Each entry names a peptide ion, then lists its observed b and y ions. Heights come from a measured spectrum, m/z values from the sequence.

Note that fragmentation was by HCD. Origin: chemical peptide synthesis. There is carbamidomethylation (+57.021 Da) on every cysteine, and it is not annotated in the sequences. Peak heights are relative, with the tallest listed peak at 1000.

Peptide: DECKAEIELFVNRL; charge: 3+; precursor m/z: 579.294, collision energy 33
132.102	126 <y1>
245.077	134 <b2>
251.161	22 <y4 2+>
288.203	40 <y2>
324.695	113 <y5 2+>
367.145	52 <b6 2+>
381.237	25 <y6 2+>
402.246	515 <y3>
405.107	103 <b3>
423.687	31 <b7 2+>
488.208	70 <b8 2+>
501.314	942 <y4>
533.202	30 <b4>
544.750	10 <b9 2+>
604.240	65 <b5>
648.383	1000 <y5>
733.282	322 <b6>
746.403	31 <y12 2+>
761.467	372 <y6>
802.891	6 <b13 2+>
846.366	133 <b7>
890.509	109 <y7>
975.409	154 <b8>
1003.594	12 <y8>
1088.493	39 <b9>
1132.636	6 <y9>
1203.673	6 <y10>

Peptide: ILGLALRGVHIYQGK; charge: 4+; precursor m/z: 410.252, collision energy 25
147.113	63 <y1>
227.175	78 <b2>
332.193	27 <y3>
373.203	37 <y6 2+>
414.575	27 <y11 3+>
452.270	89 <y12 3+>
471.277	1000 <y13 3+>
495.256	62 <y4>
508.972	703 <y14 3+>
585.841	44 <y10 2+>
608.340	89 <y5>
621.359	249 <y11 2+>
677.901	59 <y12 2+>
706.412	200 <y13 2+>

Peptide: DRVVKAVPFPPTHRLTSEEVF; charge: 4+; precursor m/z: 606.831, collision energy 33
166.086	1000 <y1>
265.155	96 <y2>
272.135	19 <b2>
299.687	5 <b5 2+>
335.206	46 <b6 2+>
371.204	6 <b3>
384.740	124 <b7 2+>
433.266	102 <b8 2+>
470.272	67 <b4>
506.801	142 <b9 2+>
534.307	8 <b14 3+>
555.327	54 <b10 2+>
598.367	55 <b5>
605.684	9 <b16 3+>
634.695	14 <b17 3+>
654.377	4 <b12 2+>
669.404	52 <b6>
677.709	75 <b18 3+>
706.862	32 <y12 2+>
720.724	235 <b19 3+>
722.907	6 <b13 2+>
753.746	21 <b20 3+>
768.473	143 <b7>
828.923	5 <y14 2+>
865.525	17 <b8>
1012.594	99 <b9>
1016.060	16 <b18 2+>
1080.582	101 <b19 2+>

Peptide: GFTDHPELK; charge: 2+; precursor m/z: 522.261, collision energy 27
147.113	612 <y1>
205.097	401 <b2>
260.197	692 <y2>
306.145	121 <b3>
420.217	762 <y7 2+>
486.292	691 <y4>
493.751	481 <y8 2+>
558.231	345 <b5>
623.351	378 <y5>
738.378	364 <y6>
784.326	452 <b7>
839.426	1000 <y7>
897.410	285 <b8>

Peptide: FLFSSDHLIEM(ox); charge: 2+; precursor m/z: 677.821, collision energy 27
166.053	408 <y1>
261.160	808 <b2>
295.096	323 <y2>
408.180	41 <y3>
408.228	82 <b3>
474.235	13 <b8 2+>
495.260	24 <b4>
521.264	27 <y4>
530.777	6 <b9 2+>
547.745	146 <y9 2+>
582.292	3 <b5>
595.298	27 <b10 2+>
604.287	23 <y10 2+>
658.323	51 <y5>
697.319	10 <b6>
773.350	49 <y6>
834.378	65 <b7>
860.382	155 <y7>
947.414	562 <y8>
1060.546	376 <b9>
1094.482	1000 <y9>
1189.589	237 <b10>
1207.566	67 <y10>

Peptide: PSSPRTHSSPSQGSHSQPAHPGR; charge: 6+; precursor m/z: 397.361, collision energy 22
165.100	245 <y3 2+>
185.092	39 <b2>
232.140	58 <y2>
233.630	48 <y4 2+>
284.144	160 <b8 3+>
313.154	418 <b9 3+>
317.675	165 <y6 2+>
329.193	557 <y3>
374.516	79 <b11 3+>
377.520	183 <y11 3+>
382.196	308 <b7 2+>
417.202	77 <b12 3+>
420.206	152 <y12 3+>
425.220	87 <y8 2+>
425.712	121 <b8 2+>
449.217	397 <y13 3+>
466.252	83 <y4>
469.228	348 <b9 2+>
481.568	1000 <y14 3+>
565.776	127 <y11 2+>
582.603	135 <b17 3+>
629.805	87 <y12 2+>
634.342	141 <y6>
673.321	113 <y13 2+>

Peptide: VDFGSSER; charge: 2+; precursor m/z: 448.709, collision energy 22
175.119	20 <y1>
215.103	683 <b2>
239.616	1 <y4 2+>
304.162	14 <y2>
341.661	461 <y6 2+>
362.171	67 <b3>
391.194	85 <y3>
399.175	20 <y7 2+>
419.193	23 <b4>
478.226	188 <y4>
506.225	7 <b5>
535.247	574 <y5>
593.257	1 <b6>
682.315	1000 <y6>
722.299	1 <b7>
797.342	405 <y7>